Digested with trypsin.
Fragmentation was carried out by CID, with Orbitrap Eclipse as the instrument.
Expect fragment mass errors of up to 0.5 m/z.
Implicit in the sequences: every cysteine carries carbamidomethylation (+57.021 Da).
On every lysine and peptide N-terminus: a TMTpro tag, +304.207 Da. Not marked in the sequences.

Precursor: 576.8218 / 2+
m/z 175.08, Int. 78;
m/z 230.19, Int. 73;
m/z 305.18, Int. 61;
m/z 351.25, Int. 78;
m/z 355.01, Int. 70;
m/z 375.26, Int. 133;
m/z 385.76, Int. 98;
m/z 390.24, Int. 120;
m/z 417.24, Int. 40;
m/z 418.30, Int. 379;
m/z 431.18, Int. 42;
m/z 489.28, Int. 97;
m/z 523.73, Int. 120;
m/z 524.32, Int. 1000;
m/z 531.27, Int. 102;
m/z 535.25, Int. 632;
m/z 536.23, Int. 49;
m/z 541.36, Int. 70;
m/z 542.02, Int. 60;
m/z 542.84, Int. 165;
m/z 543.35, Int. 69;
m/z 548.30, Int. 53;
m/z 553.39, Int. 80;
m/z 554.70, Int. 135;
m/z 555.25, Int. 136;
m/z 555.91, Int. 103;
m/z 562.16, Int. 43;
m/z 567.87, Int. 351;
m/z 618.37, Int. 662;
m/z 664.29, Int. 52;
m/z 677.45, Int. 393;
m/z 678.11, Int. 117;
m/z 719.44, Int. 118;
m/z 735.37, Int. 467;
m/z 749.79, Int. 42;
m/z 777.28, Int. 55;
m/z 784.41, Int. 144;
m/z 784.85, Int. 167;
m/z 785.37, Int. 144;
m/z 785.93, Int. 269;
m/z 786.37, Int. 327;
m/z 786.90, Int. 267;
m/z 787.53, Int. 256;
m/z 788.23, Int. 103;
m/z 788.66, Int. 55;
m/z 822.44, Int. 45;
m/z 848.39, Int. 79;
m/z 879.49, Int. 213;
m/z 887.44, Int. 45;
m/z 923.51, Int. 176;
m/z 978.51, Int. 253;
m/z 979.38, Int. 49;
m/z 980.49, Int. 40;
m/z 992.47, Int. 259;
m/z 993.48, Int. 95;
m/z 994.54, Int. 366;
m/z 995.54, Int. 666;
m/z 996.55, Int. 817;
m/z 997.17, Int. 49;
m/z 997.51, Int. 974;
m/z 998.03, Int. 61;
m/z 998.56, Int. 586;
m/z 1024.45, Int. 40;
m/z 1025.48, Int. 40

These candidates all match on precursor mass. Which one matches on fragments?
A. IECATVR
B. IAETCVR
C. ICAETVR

B fits best.

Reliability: 99%
Fragment annotation: b3 618.37 | y4 535.25 | y6 735.37 | b1 418.30 | prec-18(2+) 567.87 | b6 978.51 | b5 879.49 | a1 390.24 | b4 719.44 | b2 489.28 | y1 175.08 | y5 664.29 | b6 M+1 979.38 | y4 M+1 536.23 | y3-17 417.24